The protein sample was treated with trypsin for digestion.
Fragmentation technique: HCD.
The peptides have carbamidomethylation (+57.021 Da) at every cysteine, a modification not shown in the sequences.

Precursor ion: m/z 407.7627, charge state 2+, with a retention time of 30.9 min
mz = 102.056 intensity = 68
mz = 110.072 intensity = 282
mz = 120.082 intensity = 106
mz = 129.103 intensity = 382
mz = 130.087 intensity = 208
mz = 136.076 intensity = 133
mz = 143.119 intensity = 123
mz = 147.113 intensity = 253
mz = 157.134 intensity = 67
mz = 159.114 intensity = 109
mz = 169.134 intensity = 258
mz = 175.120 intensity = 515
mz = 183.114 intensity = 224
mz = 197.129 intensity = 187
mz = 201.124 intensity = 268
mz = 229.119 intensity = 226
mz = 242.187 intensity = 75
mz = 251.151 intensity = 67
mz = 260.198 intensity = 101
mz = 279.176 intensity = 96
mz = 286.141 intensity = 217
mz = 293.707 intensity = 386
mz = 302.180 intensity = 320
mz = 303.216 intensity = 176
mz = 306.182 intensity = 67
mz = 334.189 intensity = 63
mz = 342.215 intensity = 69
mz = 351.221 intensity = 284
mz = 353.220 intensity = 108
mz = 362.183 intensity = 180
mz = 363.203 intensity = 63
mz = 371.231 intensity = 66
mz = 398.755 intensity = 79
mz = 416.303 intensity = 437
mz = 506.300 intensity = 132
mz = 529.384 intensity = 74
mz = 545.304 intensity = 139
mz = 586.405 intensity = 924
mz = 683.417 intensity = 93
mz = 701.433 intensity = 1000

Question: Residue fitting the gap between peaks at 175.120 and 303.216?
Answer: The interval measures 128.096 and matches lysine (K), residue mass 128.095.

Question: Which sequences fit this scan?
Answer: LDGLLKR
Confidence: confident, 99%
Lower-ranked matches: n/a

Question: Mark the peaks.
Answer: 175.12: y1; 201.12: a2; 229.12: b2; 242.19: LK internal; 286.14: b3; 293.71: y5++; 303.22: y2; 342.22: y6-H2O++; 351.22: y6++; 398.76: parent-H2O++; 416.30: y3; 529.38: y4; 586.41: y5; 683.42: y6-H2O; 701.43: y6

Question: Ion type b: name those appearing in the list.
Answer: b2 and b3.

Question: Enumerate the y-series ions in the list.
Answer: y1, y2, y3, y4, y5 and y6.

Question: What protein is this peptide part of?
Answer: SRC kinase signaling inhibitor 1 (Srcin1, Q9QWI6, Mus musculus), residues 875 to 881; number of other genes with the same peptide: 1.

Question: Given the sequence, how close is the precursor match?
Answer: Calculated m/z 407.7609 implies an error of +4.4 ppm.